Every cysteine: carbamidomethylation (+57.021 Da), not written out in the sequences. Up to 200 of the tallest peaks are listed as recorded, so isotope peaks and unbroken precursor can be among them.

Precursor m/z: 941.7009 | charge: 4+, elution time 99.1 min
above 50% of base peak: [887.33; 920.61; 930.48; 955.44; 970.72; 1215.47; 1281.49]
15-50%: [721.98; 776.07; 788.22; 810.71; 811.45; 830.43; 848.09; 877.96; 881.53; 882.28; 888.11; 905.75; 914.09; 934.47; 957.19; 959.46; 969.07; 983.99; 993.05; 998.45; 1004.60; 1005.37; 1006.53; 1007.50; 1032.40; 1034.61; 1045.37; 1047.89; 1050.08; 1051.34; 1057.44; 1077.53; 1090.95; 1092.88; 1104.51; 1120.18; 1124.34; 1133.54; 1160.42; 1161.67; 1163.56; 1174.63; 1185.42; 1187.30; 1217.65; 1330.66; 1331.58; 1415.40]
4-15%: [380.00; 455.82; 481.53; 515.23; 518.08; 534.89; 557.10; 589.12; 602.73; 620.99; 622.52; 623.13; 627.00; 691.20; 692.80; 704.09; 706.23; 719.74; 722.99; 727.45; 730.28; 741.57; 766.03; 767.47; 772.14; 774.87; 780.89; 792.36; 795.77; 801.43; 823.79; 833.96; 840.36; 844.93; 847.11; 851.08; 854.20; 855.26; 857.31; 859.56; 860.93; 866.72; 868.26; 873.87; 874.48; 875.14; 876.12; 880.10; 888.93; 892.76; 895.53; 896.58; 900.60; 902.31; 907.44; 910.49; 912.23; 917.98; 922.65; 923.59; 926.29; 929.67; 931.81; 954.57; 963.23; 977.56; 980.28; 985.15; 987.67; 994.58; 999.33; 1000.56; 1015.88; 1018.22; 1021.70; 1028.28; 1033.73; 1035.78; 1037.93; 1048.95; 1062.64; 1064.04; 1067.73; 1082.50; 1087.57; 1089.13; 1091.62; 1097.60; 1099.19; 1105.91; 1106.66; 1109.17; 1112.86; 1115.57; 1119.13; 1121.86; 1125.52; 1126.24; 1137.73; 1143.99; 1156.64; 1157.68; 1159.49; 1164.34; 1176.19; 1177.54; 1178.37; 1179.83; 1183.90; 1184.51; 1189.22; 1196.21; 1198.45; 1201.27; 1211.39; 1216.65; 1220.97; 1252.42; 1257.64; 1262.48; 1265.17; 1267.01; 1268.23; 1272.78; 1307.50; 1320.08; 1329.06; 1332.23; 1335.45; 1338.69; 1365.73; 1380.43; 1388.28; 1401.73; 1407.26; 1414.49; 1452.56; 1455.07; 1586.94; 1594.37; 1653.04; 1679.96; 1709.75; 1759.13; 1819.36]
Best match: DSYGASSPWCDYQLRPNFTIAMVVAPELFTAEK (prob. 90%)
Elemental formula: C170H251N41O52S2 | Calculated monoisotopic mass: 3762.7698 Da | Error: +1.2 ppm | Matched intensity: 15% | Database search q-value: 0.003 | Observed mass: 3762.774 Da
Explained peaks: 934.47 y8, 1005.37 y9, 1006.53 y9 isotope, 1067.73 y19++, 1087.57 y10-NH3, 1104.51 y10, 1124.34 y20++, 1215.47 b21++, 1281.49 b22++, 1330.66 b23++, 1380.43 b24++, 1415.40 b25++

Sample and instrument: The proteins had been digested by trypsin. Note that fragmentation was by CID. MS2 resolution: low (0.5 m/z tolerance).